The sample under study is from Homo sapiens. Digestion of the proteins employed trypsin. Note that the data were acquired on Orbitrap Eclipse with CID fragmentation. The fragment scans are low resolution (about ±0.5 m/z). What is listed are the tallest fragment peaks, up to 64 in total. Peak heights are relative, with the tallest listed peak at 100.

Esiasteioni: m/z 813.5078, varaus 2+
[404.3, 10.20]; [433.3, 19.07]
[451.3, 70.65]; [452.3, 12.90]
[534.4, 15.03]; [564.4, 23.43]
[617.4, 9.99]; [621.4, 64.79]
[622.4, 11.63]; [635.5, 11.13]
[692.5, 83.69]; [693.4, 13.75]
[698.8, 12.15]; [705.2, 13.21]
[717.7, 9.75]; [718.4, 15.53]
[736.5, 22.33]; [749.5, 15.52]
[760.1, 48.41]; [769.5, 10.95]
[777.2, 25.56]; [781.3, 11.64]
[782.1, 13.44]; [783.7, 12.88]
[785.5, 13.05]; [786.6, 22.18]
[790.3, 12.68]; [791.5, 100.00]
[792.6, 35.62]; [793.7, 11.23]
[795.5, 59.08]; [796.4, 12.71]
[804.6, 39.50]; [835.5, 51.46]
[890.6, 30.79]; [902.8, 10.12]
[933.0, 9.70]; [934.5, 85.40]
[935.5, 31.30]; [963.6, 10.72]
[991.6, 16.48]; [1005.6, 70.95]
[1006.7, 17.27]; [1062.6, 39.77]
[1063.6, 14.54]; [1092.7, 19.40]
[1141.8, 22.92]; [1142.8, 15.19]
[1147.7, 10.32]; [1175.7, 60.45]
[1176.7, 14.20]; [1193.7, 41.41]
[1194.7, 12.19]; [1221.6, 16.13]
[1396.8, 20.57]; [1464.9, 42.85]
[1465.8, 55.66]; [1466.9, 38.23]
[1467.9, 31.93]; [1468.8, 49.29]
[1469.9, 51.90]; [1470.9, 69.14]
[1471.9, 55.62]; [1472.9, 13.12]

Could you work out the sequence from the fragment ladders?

Charge 2+ and m/z 813.5078 put the neutral mass of the precursor at 1625.001 Da.

y ladder (C-terminus first), start = water + proton (19.018):
y1 451.3: +432.3 = K(+304.21)
y2 564.4: +113.1 = L/I
y3 621.4: +57.0 = G
y4 692.5: +71.1 = A
y5 791.5: +99.0 = V
y6 890.6: +99.1 = V
y7 991.6: +101.0 = T
y8 1092.7: +101.1 = T
y9 1193.7: +101.0 = T
Delta mass, final y ion to intact peptide (MH+): 432.3 = Q with the terminal +304.21

Starting from a proton (1.007), the b series reads from the N-terminus:
b1 433.3: +432.3 = Q with the terminal +304.21
b2 534.4: +101.1 = T
b3 635.5: +101.1 = T
b4 736.5: +101.0 = T
b5 835.5: +99.0 = V
b6 934.5: +99.0 = V
b7 1005.6: +71.1 = A
b8 1062.6: +57.0 = G
b9 1175.7: +113.1 = L/I
Delta mass, final b ion to full peptide (MH+ minus water): 432.3 = K(+304.21)

The spectrum matches [+304.2071]-QTTTVVAGIK[+304.2071], whose calculated mass is 1625.001 Da. The mass differences alone cannot distinguish L from I.

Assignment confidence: firm
Fragment assignments: 433.3 (b1); 451.3 (y1); 452.3 (y1 isotope); 534.4 (b2); 564.4 (y2); 617.4 (b3-H2O); 621.4 (y3); 622.4 (y3 isotope); 635.5 (b3); 692.5 (y4); 693.4 (y4 isotope); 718.4 (b4-H2O); 736.5 (b4); 791.5 (y5); 792.6 (y5 isotope); 804.6 (precursor-H2O^2); 835.5 (b5); 890.6 (y6); 934.5 (b6); 935.5 (b6 isotope); 991.6 (y7); 1005.6 (b7); 1006.7 (b7 isotope); 1062.6 (b8); 1063.6 (b8 isotope); 1092.7 (y8); 1147.7 (a9); 1175.7 (b9); 1193.7 (y9); 1194.7 (y9 isotope)